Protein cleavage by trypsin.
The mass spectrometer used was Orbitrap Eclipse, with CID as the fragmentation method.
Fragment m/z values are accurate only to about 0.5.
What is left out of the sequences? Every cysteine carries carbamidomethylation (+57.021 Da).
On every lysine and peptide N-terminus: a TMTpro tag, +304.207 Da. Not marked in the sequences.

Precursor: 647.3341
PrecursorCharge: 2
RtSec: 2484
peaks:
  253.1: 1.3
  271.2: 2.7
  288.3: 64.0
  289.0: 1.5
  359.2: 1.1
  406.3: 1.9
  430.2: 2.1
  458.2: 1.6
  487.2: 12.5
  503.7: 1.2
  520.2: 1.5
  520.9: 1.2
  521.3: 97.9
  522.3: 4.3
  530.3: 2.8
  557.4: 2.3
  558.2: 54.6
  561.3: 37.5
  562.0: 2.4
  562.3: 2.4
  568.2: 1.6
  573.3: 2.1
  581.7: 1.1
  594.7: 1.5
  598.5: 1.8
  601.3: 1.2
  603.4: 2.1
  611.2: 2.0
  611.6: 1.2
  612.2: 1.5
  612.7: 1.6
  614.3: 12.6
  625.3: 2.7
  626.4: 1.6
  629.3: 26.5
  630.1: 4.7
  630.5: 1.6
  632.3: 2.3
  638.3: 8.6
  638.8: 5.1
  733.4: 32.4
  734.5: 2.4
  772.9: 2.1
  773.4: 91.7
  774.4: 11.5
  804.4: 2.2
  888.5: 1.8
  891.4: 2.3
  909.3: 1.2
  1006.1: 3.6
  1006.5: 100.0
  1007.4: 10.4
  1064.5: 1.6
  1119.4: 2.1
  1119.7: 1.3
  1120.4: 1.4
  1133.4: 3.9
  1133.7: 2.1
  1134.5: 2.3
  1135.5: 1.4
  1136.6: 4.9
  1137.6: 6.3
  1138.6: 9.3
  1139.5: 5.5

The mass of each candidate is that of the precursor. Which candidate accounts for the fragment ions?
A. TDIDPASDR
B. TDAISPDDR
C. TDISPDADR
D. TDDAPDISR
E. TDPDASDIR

E. Totals of matched b and y ions: 5 for A, 5 for B, 6 for C, 6 for D and 11 for E.

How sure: 99%
Fragment ions: y2 at 288.3, y5 at 561.3, y7 at 773.4, b2 at 521.3, b4 at 733.4, b5 at 804.4, b6 at 891.4, b7 at 1006.5, y2-NH3 at 271.2, precursor-H2O++ at 638.3, b2 13C at 522.3, b4 13C at 734.5, y7 13C at 774.4, b7 13C at 1007.4